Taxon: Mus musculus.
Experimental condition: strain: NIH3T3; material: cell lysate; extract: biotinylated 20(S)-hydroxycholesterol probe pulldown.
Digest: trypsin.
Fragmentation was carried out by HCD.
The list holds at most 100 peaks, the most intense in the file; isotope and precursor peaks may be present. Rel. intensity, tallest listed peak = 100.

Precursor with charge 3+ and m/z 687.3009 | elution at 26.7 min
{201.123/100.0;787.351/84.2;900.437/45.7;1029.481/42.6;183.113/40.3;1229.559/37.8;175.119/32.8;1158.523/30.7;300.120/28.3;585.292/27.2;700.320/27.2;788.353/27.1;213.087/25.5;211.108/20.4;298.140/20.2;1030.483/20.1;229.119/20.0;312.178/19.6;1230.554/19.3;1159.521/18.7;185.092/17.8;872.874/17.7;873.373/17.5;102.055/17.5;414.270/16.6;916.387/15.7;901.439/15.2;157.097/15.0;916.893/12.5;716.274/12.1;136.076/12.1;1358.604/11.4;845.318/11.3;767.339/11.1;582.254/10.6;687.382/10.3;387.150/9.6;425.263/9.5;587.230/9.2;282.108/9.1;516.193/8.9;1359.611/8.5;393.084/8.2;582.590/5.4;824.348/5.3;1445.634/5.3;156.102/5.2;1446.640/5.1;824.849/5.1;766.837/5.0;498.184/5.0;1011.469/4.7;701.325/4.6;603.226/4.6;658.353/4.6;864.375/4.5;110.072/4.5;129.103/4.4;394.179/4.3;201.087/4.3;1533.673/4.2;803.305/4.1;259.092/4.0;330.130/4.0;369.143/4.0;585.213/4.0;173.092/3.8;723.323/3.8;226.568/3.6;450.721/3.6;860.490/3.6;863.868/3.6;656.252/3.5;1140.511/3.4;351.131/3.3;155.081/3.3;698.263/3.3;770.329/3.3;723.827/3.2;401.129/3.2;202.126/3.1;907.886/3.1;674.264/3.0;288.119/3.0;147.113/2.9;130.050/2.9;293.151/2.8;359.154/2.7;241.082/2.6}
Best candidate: EVSPDSSEAEELSDC(+57.02)LHR
Chance of being right: 99%
Not ruled out: n/a
Mods: carbamidomethylation on C15
Formula: C82H130N24O36S
Precursor error: +0.4 ppm
Backbone bonds with an ion: 16 of 17
Precursor neutral mass: 2058.881 Da
Order not fixed by the main ion series: E1-V2
Matched peaks: 175.119 = y1; 312.178 = y2; 425.263 = y3; 585.292 = y4; 293.151 = y4++; 700.320 = y5; 787.351 = y6; 394.179 = y6++; 900.437 = y7; 450.721 = y7++; 1029.481 = y8; 1158.523 = y9; 1229.559 = y10; 1358.604 = y11; 1445.634 = y12; 723.323 = y12++; 766.837 = y13++; 824.348 = y14++; 872.874 = y15++; 582.254 = y15+++; 916.387 = y16++; 229.119 = b2; 770.329 = y6-NH3; 1011.469 = y8-H2O; 1140.511 = y9-H2O; 863.868 = y15-H2O++; 907.886 = y16-NH3++; 211.108 = b2-H2O; 298.140 = b3-H2O; 102.055 = a1; 201.123 = a2; 157.097 = internal-SP-CO; 173.092 = internal-EA-CO; 185.092 = internal-SP; 201.087 = internal-EA; 213.087 = internal-PD; 241.082 = internal-EE-H2O; 259.092 = internal-EE; 282.108 = internal-SPD-H2O; 288.119 = internal-SEA; 300.120 = internal-SPD; 330.130 = internal-EAE; 387.150 = internal-SPDS; 516.193 = internal-PDSSE; 587.230 = internal-PDSSEA; 110.072 = immonium H; 202.126 = a2 M+1; 582.590 = y15+++ M+1; 701.325 = y5 M+1; 723.827 = y12++ M+1; 788.353 = y6 M+1; 824.849 = y14++ M+1; 864.375 = y15-H2O++ M+1; 873.373 = y15++ M+1; 901.439 = y7 M+1; 916.893 = y16++ M+1; 1030.483 = y8 M+1; 1159.521 = y9 M+1; 1230.554 = y10 M+1; 1359.611 = y11 M+1; 1446.640 = y12 M+1